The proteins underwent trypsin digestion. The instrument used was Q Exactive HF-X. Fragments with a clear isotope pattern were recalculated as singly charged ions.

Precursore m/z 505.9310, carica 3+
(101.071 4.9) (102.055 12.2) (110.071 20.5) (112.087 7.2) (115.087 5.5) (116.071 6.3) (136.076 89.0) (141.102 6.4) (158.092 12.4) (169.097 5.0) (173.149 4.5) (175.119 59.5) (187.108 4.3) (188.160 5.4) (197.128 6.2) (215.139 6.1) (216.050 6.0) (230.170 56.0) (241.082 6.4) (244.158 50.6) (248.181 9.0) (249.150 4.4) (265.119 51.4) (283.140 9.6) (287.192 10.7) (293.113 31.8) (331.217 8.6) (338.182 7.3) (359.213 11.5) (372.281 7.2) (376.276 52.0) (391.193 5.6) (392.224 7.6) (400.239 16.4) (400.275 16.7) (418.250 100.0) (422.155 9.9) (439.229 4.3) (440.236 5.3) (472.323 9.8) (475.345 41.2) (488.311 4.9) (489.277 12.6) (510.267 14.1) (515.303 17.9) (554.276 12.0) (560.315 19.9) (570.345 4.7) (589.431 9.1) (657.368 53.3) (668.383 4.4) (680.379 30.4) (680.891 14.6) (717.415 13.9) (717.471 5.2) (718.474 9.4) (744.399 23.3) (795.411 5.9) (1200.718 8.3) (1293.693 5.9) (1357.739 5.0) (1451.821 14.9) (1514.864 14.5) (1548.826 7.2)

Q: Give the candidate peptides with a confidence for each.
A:
1. (tmt)-TSPPC(cam)SPANLSR [99%]

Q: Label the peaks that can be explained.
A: 112.09 (imm(R-NH3)), 158.09 (y1-NH3), 175.12 (y1), 230.17 (tag ion), 283.14 (internal PAN), 331.22 (b1), 400.24 (b2-H2O), 418.25 (b2), 489.28 (y4), 515.30 (b3), 560.32 (y5), 657.37 (y6), 744.40 (y7)

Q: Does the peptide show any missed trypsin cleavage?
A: Missed cleavages: none.

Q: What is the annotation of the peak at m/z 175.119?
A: Identity of m/z 175.119: y1 - the last residue (R), charge 1+.